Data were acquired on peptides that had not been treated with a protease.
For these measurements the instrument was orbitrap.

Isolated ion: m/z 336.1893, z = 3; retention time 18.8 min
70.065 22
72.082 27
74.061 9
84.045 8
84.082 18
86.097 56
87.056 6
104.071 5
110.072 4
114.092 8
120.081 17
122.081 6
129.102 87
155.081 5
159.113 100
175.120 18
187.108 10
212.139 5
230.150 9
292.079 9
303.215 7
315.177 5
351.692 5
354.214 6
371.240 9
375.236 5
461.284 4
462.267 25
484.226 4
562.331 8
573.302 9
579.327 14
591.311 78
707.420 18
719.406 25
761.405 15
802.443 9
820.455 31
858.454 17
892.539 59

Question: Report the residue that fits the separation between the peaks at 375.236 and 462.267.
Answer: Gap 87.031: serine (S), residue mass 87.032.

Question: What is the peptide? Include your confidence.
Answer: SVTKESSLR - very strong, 99%

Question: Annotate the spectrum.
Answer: 159.11 a2, 591.31 y5, 86.10 immonium L/I, 820.46 y7, 72.08 immonium V, 719.41 y6, 462.27 y4, 175.12 y1, 84.08 immonium K-NH3, 187.11 b2, 230.15 TK internal, 573.30 y5-H2O, 802.44 y7-H2O, 74.06 immonium T, 84.05 immonium E-H2O, 351.69 y6-NH3^2, 212.14 TK-H2O internal, 375.24 y3